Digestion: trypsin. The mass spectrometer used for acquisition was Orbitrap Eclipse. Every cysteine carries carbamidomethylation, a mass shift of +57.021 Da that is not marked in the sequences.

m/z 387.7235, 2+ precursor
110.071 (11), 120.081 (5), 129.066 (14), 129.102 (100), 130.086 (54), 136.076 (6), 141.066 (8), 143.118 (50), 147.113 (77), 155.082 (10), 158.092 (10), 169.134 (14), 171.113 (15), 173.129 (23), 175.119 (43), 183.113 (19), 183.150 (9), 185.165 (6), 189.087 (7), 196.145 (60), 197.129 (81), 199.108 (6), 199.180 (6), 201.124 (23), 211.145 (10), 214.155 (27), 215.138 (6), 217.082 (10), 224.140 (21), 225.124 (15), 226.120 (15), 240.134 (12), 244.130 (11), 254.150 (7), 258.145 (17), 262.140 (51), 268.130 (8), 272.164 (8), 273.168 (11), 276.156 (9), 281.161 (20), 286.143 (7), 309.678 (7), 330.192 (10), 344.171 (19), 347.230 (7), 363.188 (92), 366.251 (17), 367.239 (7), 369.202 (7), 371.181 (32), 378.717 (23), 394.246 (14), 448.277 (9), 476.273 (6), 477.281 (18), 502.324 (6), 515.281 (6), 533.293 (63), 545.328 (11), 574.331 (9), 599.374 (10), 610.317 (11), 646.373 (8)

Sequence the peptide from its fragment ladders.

The precursor appears at m/z 387.7235 with charge 2+; its neutral mass is 773.432 Da.

Start at 19.018 (water plus a proton) and follow the y series from the C-terminus:
y1 147.113: +128.095 = K
y2 262.140: +115.027 = D
y3 363.188: +101.048 = T
y4 476.273: +113.085 = L/I
y5 533.293: +57.020 = G
y6 646.373: +113.080 = L/I
Between the last y ion and the whole peptide (MH+): 128.07 = Q

Matched peptide: QLGITDK. Calculated mass: 773.428 Da. The masses do not tell L from I, so that choice is not read from the ladders.

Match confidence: almost certain, 99%
Peaks accounted for: y(1) at 147.11; y(2) at 262.14; y(3) at 363.19; y(4) at 476.27; y(5) at 533.29; y(6) at 646.37; y(1)-H2O at 129.10; y(1)-NH3 at 130.09; y(2)-H2O at 244.13; y(5)-H2O at 515.28; y(5)-H2O^2 at 258.15; b(2)-H2O at 224.14; b(2)-NH3 at 225.12; b(3)-H2O at 281.16; b(4)-H2O at 394.25; b(6)-H2O at 610.32; a(2) at 214.16; parent-H2O^2 at 378.72